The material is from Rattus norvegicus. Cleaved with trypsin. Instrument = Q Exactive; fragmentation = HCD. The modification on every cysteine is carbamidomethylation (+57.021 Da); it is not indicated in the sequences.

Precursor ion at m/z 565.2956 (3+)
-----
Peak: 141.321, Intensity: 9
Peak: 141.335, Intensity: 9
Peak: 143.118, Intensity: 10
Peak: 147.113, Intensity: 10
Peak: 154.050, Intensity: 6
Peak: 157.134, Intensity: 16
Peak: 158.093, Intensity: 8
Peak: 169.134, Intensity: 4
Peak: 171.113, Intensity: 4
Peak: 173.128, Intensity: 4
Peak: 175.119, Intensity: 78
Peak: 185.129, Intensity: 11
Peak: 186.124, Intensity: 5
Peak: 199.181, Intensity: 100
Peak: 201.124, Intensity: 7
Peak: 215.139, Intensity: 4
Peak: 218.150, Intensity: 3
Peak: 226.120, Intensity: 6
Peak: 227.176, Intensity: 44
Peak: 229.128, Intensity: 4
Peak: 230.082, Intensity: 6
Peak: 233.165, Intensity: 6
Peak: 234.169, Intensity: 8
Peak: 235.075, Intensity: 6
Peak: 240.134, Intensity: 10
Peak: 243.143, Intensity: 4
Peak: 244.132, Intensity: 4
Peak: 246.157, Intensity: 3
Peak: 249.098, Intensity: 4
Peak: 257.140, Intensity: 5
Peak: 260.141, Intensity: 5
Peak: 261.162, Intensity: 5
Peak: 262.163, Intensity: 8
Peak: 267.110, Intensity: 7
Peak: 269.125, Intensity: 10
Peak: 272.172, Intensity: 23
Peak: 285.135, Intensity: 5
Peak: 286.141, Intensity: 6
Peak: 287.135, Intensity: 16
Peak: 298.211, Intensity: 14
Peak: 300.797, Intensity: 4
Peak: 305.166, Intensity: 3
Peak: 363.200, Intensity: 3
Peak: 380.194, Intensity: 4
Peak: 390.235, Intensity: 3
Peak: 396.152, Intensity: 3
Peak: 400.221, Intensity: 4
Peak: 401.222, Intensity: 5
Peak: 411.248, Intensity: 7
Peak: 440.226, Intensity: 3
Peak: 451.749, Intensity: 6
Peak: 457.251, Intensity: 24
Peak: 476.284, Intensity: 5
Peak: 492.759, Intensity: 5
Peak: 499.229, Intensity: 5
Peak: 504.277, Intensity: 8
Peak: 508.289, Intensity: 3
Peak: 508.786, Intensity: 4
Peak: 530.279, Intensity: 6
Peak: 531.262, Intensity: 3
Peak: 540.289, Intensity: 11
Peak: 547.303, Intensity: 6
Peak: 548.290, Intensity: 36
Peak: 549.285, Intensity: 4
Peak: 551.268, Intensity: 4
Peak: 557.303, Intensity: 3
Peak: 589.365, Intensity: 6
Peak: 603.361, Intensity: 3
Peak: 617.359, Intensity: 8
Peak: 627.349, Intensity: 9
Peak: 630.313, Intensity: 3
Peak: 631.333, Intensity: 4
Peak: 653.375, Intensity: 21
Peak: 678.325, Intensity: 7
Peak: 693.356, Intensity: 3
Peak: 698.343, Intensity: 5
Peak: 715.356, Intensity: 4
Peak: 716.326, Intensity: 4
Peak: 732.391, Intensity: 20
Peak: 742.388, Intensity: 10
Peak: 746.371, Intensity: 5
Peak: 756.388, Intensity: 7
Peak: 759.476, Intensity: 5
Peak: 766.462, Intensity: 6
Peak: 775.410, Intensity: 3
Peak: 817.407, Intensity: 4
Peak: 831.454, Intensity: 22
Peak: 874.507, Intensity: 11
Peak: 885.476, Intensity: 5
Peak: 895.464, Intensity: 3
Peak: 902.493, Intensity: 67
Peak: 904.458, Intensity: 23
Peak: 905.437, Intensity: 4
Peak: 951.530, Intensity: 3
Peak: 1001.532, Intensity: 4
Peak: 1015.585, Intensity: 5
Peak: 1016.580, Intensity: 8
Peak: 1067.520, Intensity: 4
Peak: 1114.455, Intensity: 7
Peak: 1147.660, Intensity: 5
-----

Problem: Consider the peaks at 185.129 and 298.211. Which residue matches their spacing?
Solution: Here the gap is 113.082, a match for leucine or isoleucine (L/I) with its residue mass of 113.084.

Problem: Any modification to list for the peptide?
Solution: Yes, list deamidation on N9.

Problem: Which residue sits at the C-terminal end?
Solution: R (arginine).

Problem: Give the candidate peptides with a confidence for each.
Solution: ALIEHEMKN[Deamidated]GIPANR (very strong, 98%)

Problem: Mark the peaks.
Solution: a(2) at 157.13, y(1)-17 at 158.09, y(1) at 175.12, b(2) at 185.13, y(4)^2 at 229.13, internal N[Deamidated]GI at 286.14, b(3) at 298.21, internal IEH at 380.19, internal EHE at 396.15, y(4)-17 at 440.23, y(4) at 457.25, y(9)-17^2 at 492.76, y(6) at 627.35, b(6) at 693.36, y(7) at 742.39, y(13)-18^2 at 746.37, y(9) at 1001.53, b(9) at 1067.52

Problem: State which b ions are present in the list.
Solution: b2, b3, b6 and b9.

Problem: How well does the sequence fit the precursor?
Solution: Theoretical m/z = 565.2945, thus error = +1.9 ppm.